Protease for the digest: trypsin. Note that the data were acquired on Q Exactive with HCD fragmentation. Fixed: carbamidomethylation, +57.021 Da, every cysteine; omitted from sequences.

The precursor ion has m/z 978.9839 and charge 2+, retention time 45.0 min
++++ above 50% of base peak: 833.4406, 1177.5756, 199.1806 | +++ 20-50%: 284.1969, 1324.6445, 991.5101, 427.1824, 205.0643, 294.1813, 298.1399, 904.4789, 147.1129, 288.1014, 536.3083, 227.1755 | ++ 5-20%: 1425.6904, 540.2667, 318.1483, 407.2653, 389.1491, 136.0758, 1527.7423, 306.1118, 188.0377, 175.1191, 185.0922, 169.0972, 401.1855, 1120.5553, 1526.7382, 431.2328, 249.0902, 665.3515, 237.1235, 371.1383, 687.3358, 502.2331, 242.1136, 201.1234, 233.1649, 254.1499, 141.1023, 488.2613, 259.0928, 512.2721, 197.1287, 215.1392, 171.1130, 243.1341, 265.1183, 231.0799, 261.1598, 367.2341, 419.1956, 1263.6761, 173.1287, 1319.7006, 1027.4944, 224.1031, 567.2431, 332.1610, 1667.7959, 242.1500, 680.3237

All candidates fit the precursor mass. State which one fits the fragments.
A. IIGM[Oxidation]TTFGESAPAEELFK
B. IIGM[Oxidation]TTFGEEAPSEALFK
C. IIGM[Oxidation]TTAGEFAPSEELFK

Answer: A
Tally of matched b and y ions: 16 for A, 12 for B and 11 for C.

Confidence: very high, 99%
Assigned peaks:
- int. AP-CO, 141.1023
- y1, 147.1129
- int. AP, 169.0972
- int. IG, 171.1130
- a2, 199.1806
- int. GM[Oxidation], 205.0643
- int. EL-CO, 215.1392
- b2, 227.1755
- int. M[Oxidation]T-H2O, 231.0799
- int. LF-CO, 233.1649
- int. EL, 243.1341
- int. M[Oxidation]T, 249.0902
- int. EE, 259.0928
- int. LF, 261.1598
- b3, 284.1969
- int. GM[Oxidation]T-H2O, 288.1014
- y2, 294.1813
- int. PAE, 298.1399
- int. GM[Oxidation]T, 306.1118
- int. IGM[Oxidation], 318.1483
- b4-CH4SO, 367.2341
- y3, 407.2653
- int. IGM[Oxidation]T, 419.1956
- int. PAEE, 427.1824
- b4, 431.2328
- y4, 536.3083
- int. PAEEL, 540.2667
- y5, 665.3515
- int. PAEELF, 687.3358
- y7, 833.4406
- y8, 904.4789
- y9, 991.5101
- y10, 1120.5553
- y11, 1177.5756
- y12, 1324.6445
- y13, 1425.6904
- y14, 1526.7382
- y14 isotope, 1527.7423